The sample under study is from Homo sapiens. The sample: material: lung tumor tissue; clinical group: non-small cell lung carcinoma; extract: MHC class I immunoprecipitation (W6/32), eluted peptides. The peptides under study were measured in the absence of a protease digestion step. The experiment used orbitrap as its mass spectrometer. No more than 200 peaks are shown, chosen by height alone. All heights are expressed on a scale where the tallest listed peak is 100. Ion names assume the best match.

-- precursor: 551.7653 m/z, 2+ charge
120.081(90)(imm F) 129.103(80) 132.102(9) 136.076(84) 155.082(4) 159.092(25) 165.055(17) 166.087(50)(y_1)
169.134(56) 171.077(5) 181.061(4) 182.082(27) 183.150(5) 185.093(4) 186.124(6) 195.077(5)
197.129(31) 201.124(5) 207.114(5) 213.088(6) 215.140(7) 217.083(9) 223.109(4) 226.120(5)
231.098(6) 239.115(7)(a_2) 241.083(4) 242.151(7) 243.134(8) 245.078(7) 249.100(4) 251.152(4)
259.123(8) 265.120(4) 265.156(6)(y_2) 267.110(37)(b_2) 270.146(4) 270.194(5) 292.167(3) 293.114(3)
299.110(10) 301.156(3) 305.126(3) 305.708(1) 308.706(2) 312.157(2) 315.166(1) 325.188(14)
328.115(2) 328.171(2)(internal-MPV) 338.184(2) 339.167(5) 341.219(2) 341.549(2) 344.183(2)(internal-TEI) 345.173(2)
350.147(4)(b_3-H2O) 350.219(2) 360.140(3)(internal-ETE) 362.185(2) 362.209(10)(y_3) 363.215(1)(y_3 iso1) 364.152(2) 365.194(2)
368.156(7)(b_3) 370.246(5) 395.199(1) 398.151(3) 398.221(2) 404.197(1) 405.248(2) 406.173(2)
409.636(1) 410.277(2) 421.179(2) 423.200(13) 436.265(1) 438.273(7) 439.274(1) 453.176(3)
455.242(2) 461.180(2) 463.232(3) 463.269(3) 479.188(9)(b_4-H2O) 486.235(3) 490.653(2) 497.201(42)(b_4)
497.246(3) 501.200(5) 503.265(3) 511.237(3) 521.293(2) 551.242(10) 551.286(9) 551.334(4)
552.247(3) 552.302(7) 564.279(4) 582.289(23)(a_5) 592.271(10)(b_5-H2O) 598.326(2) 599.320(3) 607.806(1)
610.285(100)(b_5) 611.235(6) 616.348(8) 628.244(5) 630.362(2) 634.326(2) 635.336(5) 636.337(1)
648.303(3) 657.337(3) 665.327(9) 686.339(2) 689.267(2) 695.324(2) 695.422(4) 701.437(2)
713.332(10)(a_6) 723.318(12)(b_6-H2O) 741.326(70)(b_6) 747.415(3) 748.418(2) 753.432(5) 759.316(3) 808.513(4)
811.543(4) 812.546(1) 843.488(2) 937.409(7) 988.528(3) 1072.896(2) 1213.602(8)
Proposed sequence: HETEIMPVF - 0.99
Mods: none; Elemental formula: C50H75N11O15S; Theoretical neutral mass: 1101.5165 Da; Error: -0.4 ppm; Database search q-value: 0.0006; Protein: Endoplasmic reticulum aminopeptidase 1 (ERAP1, Q9NZ08); Residues: 666-674; Measured neutral mass: 1101.516 Da